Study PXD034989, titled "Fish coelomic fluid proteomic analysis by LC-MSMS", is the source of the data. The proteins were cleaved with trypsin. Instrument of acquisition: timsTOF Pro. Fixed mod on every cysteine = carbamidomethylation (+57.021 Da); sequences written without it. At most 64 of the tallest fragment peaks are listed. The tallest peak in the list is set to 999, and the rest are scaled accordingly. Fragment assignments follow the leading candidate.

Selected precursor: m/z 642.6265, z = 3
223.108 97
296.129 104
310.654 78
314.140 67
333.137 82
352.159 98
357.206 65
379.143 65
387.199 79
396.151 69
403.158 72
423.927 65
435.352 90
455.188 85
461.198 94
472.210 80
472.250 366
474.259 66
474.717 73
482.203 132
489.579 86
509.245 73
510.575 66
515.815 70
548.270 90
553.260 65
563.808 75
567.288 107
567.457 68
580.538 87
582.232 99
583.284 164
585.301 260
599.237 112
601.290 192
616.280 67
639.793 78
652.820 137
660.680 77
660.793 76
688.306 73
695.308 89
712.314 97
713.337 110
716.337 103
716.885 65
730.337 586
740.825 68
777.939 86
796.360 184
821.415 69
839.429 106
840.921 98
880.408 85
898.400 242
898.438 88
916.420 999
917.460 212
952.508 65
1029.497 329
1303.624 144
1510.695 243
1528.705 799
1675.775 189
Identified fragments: a2 = 223.11 | int. EEH = 396.15 | int. ESW = 403.16 | int. EHTS = 455.19 | y4 = 472.25 | int. WEEH = 582.23 | y5-H2O = 583.28 | y5 = 601.29 | y6-H2O = 712.31 | y11^2+ = 716.34 | y6 = 730.34 | b12^2+ = 796.36 | y7-H2O = 898.40 | y7 = 916.42 | y8 = 1029.50 | y12-H2O = 1510.70 | y12 = 1528.71 | y13 = 1675.78
Proposed peptide: SYFPESWLWEEHTSK, probability 0.99
Modifications: none
Elemental formula: C91H120N20O27
Intensity explained: 54%
Bonds covered: 9 of 14
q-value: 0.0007
Order not fixed by the main ion series: S1-Y2, E5-W7, T13-K15